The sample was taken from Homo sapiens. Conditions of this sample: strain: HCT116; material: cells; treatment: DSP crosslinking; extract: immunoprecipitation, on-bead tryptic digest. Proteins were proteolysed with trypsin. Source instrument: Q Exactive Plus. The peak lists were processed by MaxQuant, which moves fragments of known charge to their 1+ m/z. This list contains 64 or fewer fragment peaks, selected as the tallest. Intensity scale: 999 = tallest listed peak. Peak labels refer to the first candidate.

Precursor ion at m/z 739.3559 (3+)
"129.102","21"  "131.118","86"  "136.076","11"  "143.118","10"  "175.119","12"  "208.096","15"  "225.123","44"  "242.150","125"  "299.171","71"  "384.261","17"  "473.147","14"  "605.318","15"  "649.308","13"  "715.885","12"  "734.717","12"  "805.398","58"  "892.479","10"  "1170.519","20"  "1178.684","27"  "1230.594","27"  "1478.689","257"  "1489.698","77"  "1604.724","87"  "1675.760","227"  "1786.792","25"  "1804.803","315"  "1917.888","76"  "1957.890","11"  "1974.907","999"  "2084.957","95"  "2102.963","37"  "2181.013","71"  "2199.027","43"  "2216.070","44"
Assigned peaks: 175.119 [y1 +R], 649.308 [y6], 805.398 [y8 +GV], 1230.594 [y12], 1489.698 [y14 +C[Carbamidomethyl]V], 1604.724 [y15 +D], 1675.760 [y16 +A], 1804.803 [y17 +E], 1917.888 [y18 +L], 1974.907 [y19 +G], 2102.963 [y20 +Q], 242.150 [b2 +LQ], 299.171 [b3 +G], 1786.792 [y17-H2O], 1957.890 [y19-NH3], 2084.957 [y20-H2O], 225.123 [b2-NH3]
What it could be:
* LQGLEADC[Carbamidomethyl]VRGPDGVC[Carbamidomethyl]LSGGR | 99%
PTMs: carbamidomethylation on C8 and carbamidomethylation on C16 | Chemical formula: C89H150N30O32S2 | Error: -0.7 ppm | Intensity explained: 77% | Backbone bonds with an ion: 11 of 20 | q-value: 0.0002 | Protein match: Pre-B-cell leukemia transcription factor-interacting protein 1 (PBXIP1, Q96AQ6) | Location: 338-358 | Precursor neutral mass: 2215.046 Da | Order not fixed by the main ion series: C8-V9, R10-D13, G14-V15, C16-G20